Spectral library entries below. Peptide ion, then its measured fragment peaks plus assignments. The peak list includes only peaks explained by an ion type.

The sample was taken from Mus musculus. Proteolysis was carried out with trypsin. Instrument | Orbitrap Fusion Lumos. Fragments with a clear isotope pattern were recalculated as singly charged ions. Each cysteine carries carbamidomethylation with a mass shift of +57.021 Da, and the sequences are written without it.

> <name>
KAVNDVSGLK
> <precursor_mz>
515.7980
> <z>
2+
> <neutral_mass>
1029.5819
101.107,6[a(1)] 129.102,68[y(1)-H2O] 130.087,8[y(1)-NH3] 147.113,26[y(1)] 183.113,9[b(2)-NH3]
200.140,7[b(2)] 299.210,6[b(3)] 317.219,6[y(3)] 404.252,13[y(4)] 503.324,12[y(5)]
511.256,6[b(5)-NH3] 528.283,7[b(5)] 732.397,42[y(7)] 771.409,9[b(8)] 831.465,67[y(8)]
884.490,13[b(9)] 902.504,100[y(9)]
END
Conf.: very high, 99%

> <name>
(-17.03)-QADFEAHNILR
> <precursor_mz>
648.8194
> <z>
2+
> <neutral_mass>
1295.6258
120.081,100[imm(F)] 155.082,46[a(2)] 175.119,48[y(1)] 183.076,45[b(2)] 326.697,15[y(5)^2+]
362.214,20[y(6)^2+] 401.283,17[y(3)] 445.168,18[b(4)] 515.332,66[y(4)] 574.204,16[b(5)]
652.389,75[y(5)] 723.426,98[y(6)] 852.472,33[y(7)] 896.342,19[b(8)] 1009.419,25[b(9)]
END
Conf.: very high, 99%